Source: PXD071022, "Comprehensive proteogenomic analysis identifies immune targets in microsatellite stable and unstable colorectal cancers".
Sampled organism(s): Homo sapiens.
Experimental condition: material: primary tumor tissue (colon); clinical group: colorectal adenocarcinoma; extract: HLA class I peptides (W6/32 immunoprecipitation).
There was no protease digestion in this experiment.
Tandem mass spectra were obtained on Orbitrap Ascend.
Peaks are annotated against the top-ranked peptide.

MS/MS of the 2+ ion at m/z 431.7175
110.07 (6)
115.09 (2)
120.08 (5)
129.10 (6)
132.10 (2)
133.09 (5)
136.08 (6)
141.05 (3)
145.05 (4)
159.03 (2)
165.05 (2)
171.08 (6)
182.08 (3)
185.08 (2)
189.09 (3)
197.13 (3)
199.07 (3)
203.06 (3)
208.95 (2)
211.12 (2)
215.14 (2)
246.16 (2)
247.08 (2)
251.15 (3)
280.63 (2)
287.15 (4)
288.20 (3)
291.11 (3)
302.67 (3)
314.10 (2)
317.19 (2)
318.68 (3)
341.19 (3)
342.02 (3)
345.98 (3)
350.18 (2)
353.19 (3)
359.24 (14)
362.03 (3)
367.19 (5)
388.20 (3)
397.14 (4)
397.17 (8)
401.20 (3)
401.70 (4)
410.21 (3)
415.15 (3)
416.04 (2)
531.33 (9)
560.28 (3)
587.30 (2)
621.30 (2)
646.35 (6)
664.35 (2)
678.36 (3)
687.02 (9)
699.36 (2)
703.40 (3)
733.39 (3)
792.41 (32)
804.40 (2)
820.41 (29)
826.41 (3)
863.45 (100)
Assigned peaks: y1 132.10, y2 288.20, y3 359.24, y5 531.33, y6 646.35, y7 733.39, b2-H2O 199.07, b3-H2O 314.10, b4-H2O 415.15, a2 189.09
Best match: ESDTAARL (probable)
PTMs: none
Elemental formula: C34H59N11O15
Error: +1.4 ppm
Matched intensity: 13%
Cleavages seen: 6 of 7
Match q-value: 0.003
Taxon: Homo sapiens
Measured neutral mass: 861.420 Da